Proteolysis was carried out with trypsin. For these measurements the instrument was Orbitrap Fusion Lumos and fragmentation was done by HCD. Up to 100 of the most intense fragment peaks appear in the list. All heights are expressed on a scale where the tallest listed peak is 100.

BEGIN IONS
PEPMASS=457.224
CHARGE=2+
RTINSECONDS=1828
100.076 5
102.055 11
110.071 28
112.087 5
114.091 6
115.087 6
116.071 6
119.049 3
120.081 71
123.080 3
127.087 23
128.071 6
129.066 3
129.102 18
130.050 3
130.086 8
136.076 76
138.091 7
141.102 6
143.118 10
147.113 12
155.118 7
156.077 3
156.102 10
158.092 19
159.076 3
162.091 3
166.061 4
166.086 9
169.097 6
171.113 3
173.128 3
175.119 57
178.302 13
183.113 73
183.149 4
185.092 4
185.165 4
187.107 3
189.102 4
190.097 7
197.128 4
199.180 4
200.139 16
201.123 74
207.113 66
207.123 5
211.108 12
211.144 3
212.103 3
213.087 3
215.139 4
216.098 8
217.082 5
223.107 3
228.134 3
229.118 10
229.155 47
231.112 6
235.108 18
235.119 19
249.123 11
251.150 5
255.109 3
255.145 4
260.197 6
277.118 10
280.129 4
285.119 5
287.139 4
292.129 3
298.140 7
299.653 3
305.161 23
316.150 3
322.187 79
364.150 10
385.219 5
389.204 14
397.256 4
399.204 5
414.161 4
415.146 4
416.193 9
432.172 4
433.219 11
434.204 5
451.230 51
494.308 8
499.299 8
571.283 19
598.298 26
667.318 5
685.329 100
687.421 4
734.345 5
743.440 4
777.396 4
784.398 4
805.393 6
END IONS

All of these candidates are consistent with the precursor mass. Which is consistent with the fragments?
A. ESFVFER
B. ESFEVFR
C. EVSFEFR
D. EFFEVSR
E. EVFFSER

C (EVSFEFR). How many b and y ions match? 5 for A, 5 for B, 9 for C, 3 for D and 4 for E.

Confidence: high, 99%
What each peak is:
mz,ion
102.06,a1
112.09,immonium R-NH3
120.08,immonium F
158.09,y1-NH3
169.10,internal VS-H2O
175.12,y1
187.11,internal VS
201.12,a2
207.11,internal SF-CO
211.11,b2-H2O
229.12,b2
235.11,internal SF
249.12,internal FE-CO
277.12,internal FE
298.14,b3-H2O
299.65,y4^2
305.16,y2-NH3
316.15,b3
322.19,y2
364.15,internal SFE
433.22,y3-H2O
434.20,y3-NH3
451.23,y3
598.30,y4
667.32,y5-H2O
685.33,y5
784.40,y6